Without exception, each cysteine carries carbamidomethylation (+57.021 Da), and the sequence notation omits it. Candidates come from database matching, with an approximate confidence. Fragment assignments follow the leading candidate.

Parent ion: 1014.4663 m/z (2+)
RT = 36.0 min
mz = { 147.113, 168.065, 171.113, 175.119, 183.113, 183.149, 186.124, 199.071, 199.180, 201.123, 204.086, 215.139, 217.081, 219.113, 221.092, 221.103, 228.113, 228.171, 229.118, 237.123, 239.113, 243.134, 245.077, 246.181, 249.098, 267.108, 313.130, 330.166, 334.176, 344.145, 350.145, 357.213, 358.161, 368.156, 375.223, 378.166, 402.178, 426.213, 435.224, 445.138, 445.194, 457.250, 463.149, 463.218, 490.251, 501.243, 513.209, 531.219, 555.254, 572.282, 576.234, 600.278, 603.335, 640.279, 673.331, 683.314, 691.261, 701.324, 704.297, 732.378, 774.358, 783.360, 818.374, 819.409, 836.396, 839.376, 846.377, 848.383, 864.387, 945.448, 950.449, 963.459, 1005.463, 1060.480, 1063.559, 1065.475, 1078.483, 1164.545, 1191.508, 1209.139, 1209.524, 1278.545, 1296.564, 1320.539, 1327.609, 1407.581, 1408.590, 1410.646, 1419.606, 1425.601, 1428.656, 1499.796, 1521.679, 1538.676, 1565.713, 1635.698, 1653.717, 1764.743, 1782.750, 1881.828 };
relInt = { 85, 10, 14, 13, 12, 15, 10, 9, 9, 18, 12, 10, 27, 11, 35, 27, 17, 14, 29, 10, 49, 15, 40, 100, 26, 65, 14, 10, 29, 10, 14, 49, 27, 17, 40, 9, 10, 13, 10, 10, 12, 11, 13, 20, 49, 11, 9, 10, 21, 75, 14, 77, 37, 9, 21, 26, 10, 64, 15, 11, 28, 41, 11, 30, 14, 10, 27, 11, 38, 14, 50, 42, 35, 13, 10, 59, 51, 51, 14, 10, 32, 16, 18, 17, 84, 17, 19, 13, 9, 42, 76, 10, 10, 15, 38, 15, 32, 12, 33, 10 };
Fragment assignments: y1 = 147.113, y2 = 246.181, y3 = 375.223, y4 = 490.251, y5 = 603.335, y6 = 732.378, y7 = 819.409, y8 = 950.449, y9 = 1065.475, y10 = 1164.545, y11 = 1327.609, y12 = 1428.656, y13 = 1565.713, y13^2 = 783.360, b2 = 221.092, b3 = 334.176, b4 = 463.218, b5 = 600.278, b6 = 701.324, b7 = 864.387, b8 = 963.459, b9 = 1078.483, b10 = 1209.524, b11 = 1296.564, b12 = 1425.601, b13 = 1538.676, b14 = 1653.717, b15 = 1782.750, b16 = 1881.828, y2-H2O = 228.171, y3-H2O = 357.213, y12-H2O = 1410.646, y13-H2O^2 = 774.358, y14-NH3^2 = 839.376, b6-H2O = 683.314, b7-H2O = 846.377, b8-H2O = 945.448, b9-H2O = 1060.480, b10-H2O = 1191.508, b11-H2O = 1278.545, b12-H2O = 1407.581, b12-H2O^2 = 704.297, b14-H2O = 1635.698, b15-H2O = 1764.743, a4 = 435.224, a5 = 572.282, a6 = 673.331, a7 = 836.396, p-H2O^2 = 1005.463, internal GI = 171.113, internal SE-H2O = 199.071, internal LD-CO = 201.123, internal IE-CO = 215.139, internal SE = 217.081, internal HT-H2O = 221.103, internal LD = 229.118, internal HT = 239.113, internal IE = 243.134, internal DE = 245.077, internal EH-H2O = 249.098, internal EH = 267.108, internal SEL = 330.166, internal DEV = 344.145, internal EHT-H2O = 350.145, internal ELD = 358.161, internal EHT = 368.156, internal YVD = 378.166, internal HTY = 402.178, internal SELD = 445.194, internal DMSE = 463.149, internal HTYV = 501.243, internal EHTY = 531.219, b12-H2O isotope = 1408.590
Top candidate: YGIEHTYVDMSELDEVK
Assignment confidence: near certain
Modified residues: none | Formula: C89H134N20O32S | Mass error: -0.7 ppm | Explained intensity: 88% | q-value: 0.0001 | Protein match: Cys/Met metabolism PLP-dependent enzyme (mccB, C7GD73) | Position in protein: 127-143 | Neutral mass: 2026.918 Da

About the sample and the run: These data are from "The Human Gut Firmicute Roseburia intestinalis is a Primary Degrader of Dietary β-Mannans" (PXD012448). Species sampled: Roseburia intestinalis L1-82. The study asks how the gut Firmicute Roseburia intestinalis degrades dietary β-mannans. Cultures grown on YCFA with glucose or acetylated galactoglucomannan (AcGGM) as sole carbon source were compared by label-free proteomics of gel-fractionated proteins. Sample conditions: strain: L1-82; genome: PRJNA30005; medium: YCFA with 0.5% glucose; time: mid-exponential phase. Proteins were subjected to digestion with trypsin. MS/MS on Q Exactive, fragmentation by HCD.